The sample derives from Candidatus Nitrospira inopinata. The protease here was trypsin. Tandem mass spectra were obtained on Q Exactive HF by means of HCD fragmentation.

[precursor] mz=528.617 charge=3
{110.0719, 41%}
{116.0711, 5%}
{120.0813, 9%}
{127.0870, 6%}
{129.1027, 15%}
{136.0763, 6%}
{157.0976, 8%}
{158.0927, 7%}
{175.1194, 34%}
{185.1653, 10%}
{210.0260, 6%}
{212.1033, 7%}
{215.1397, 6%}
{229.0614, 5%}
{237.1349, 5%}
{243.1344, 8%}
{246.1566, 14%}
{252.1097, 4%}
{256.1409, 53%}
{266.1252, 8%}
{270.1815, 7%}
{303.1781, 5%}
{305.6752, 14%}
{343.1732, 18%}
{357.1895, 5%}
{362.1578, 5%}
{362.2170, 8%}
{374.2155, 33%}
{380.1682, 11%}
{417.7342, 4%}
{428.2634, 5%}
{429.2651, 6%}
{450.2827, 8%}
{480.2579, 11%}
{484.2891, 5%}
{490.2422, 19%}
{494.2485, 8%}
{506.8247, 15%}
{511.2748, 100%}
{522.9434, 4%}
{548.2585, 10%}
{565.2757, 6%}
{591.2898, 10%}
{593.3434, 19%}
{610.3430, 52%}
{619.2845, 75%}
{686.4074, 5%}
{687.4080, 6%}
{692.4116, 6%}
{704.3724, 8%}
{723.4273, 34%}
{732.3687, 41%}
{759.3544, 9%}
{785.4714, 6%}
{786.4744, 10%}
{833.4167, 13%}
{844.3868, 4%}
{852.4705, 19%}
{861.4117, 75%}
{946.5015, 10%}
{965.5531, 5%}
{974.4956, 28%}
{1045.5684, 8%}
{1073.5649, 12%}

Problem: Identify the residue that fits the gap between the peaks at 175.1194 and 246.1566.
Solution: The two peaks differ by 71.0372; this matches alanine (A), residue mass 71.0371.

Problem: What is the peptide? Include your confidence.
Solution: RADFELELVHQAR
Assignment confidence: confident

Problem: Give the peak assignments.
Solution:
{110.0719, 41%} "imm(H)"
{116.0711, 5%} "?"
{120.0813, 9%} "imm(F)"
{127.0870, 6%} "?"
{129.1027, 15%} "?"
{136.0763, 6%} "?"
{157.0976, 8%} "?"
{158.0927, 7%} "y1-NH3"
{175.1194, 34%} "y1"
{185.1653, 10%} "?"
{210.0260, 6%} "?"
{212.1033, 7%} "?"
{215.1397, 6%} "int. EL-CO"
{229.0614, 5%} "?"
{237.1349, 5%} "int. VH"
{243.1344, 8%} "int. EL"
{246.1566, 14%} "y2"
{252.1097, 4%} "?"
{256.1409, 53%} "y4^2"
{266.1252, 8%} "int. HQ"
{270.1815, 7%} "?"
{303.1781, 5%} "?"
{305.6752, 14%} "y5^2"
{343.1732, 18%} "b3"
{357.1895, 5%} "y3-NH3"
{362.1578, 5%} "?"
{362.2170, 8%} "y6^2"
{374.2155, 33%} "y3"
{380.1682, 11%} "?"
{417.7342, 4%} "y7-H2O^2"
{428.2634, 5%} "?"
{429.2651, 6%} "?"
{450.2827, 8%} "?"
{480.2579, 11%} "?"
{484.2891, 5%} "?"
{490.2422, 19%} "b4"
{494.2485, 8%} "y4-NH3"
{506.8247, 15%} "?"
{511.2748, 100%} "y4"
{522.9434, 4%} "parent-NH3^3"
{548.2585, 10%} "?"
{565.2757, 6%} "?"
{591.2898, 10%} "a5"
{593.3434, 19%} "?"
{610.3430, 52%} "y5"
{619.2845, 75%} "b5"
{686.4074, 5%} "?"
{687.4080, 6%} "?"
{692.4116, 6%} "?"
{704.3724, 8%} "a6"
{723.4273, 34%} "y6"
{732.3687, 41%} "b6"
{759.3544, 9%} "?"
{785.4714, 6%} "?"
{786.4744, 10%} "?"
{833.4167, 13%} "a7"
{844.3868, 4%} "b7-NH3"
{852.4705, 19%} "y7"
{861.4117, 75%} "b7"
{946.5015, 10%} "a8"
{965.5531, 5%} "y8"
{974.4956, 28%} "b8"
{1045.5684, 8%} "a9"
{1073.5649, 12%} "b9"
Likely also present: HNQPAPNMVLAYAR (3+), giving b2 252.1097, b3 380.1682, y4 480.2579, b5 548.2585, y5 593.3434, y6 692.4116, b7 759.3544